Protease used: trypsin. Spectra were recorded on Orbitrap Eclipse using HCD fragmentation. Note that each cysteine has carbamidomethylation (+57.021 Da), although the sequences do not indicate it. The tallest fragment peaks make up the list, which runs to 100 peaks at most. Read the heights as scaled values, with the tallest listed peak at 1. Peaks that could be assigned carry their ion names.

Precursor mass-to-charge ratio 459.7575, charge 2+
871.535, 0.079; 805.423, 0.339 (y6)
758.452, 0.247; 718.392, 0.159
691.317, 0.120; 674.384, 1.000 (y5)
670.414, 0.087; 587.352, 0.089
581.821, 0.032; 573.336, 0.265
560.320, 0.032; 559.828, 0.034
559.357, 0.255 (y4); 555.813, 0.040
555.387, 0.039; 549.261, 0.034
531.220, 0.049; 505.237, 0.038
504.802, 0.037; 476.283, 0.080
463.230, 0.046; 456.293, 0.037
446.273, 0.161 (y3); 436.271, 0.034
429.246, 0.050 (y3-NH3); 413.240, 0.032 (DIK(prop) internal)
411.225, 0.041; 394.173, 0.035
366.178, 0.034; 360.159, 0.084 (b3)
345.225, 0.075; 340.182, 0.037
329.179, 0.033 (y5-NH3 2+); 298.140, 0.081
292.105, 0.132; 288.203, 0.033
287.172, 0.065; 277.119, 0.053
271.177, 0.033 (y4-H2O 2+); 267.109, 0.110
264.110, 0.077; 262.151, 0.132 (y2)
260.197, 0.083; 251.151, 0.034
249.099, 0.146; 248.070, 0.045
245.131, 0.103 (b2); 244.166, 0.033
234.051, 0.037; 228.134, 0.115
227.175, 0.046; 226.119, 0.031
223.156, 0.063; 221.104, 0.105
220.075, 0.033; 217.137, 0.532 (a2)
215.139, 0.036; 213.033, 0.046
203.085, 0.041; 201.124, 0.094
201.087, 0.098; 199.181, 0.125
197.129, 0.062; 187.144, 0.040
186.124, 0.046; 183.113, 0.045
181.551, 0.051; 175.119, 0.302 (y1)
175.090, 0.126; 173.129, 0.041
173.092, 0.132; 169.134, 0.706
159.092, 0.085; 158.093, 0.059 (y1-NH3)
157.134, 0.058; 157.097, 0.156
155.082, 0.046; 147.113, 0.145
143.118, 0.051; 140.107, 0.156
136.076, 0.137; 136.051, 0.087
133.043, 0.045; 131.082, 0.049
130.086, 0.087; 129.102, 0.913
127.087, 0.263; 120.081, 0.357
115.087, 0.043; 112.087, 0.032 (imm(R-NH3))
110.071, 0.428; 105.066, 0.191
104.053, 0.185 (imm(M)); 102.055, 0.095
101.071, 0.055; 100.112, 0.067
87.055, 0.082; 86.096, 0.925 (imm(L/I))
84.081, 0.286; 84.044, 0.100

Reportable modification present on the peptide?
Yes. Present: propionylation on K5.

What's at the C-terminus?
R, arginine.

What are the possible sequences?
LMDIK(prop)SR
Reliability: high, 90%

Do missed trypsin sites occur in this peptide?
No, none.

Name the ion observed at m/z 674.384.
It is y5 at m/z 674.384: the last 5 residues (DIKSR), charge 1+.